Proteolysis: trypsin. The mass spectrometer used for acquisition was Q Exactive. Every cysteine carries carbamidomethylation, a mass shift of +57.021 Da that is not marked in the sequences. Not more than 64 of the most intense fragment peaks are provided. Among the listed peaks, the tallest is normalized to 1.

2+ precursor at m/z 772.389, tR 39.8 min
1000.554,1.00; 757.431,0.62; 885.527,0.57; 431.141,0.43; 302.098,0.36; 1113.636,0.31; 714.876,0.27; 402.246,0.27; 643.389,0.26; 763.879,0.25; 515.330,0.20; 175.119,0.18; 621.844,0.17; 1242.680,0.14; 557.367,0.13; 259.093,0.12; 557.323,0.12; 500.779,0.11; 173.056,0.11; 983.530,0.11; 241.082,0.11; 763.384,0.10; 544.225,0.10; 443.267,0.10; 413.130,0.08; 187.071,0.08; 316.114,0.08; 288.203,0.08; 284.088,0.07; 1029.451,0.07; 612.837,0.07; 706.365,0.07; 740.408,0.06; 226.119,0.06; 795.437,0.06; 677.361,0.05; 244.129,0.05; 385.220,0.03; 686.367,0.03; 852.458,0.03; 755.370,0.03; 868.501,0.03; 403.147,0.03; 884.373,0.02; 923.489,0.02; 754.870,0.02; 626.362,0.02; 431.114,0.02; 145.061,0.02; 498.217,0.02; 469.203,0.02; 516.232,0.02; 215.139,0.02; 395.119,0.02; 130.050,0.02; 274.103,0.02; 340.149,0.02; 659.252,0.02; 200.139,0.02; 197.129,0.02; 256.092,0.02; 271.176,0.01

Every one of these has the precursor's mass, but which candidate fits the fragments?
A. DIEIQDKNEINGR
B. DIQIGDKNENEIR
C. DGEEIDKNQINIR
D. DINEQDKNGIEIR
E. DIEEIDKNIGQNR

Chosen: C (DGEEIDKNQINIR).

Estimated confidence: firm, 99%
Fragment matches: 175.119 -> y1 | 288.203 -> y2 | 402.246 -> y3 | 515.330 -> y4 | 643.389 -> y5 | 757.431 -> y6 | 885.527 -> y7 | 443.267 -> y7++ | 1000.554 -> y8 | 500.779 -> y8++ | 1113.636 -> y9 | 557.323 -> y9++ | 1242.680 -> y10 | 621.844 -> y10++ | 686.367 -> y11++ | 714.876 -> y12++ | 173.056 -> b2 | 302.098 -> b3 | 431.141 -> b4 | 544.225 -> b5 | 659.252 -> b6 | 1029.451 -> b9 | 271.176 -> y2-NH3 | 385.220 -> y3-NH3 | 626.362 -> y5-NH3 | 740.408 -> y6-NH3 | 868.501 -> y7-NH3 | 983.530 -> y8-NH3 | 612.837 -> y10-H2O++ | 677.361 -> y11-H2O++ | 706.365 -> y12-NH3++ | 284.088 -> b3-H2O | 413.130 -> b4-H2O | 145.061 -> a2 | 274.103 -> a3 | 403.147 -> a4 | 516.232 -> a5 | 763.384 -> parent-H2O++ | 763.879 -> parent-NH3++ | 187.071 -> GE internal | 241.082 -> EE-H2O internal | 244.129 -> DK internal | 259.093 -> EE internal | 316.114 -> GEE internal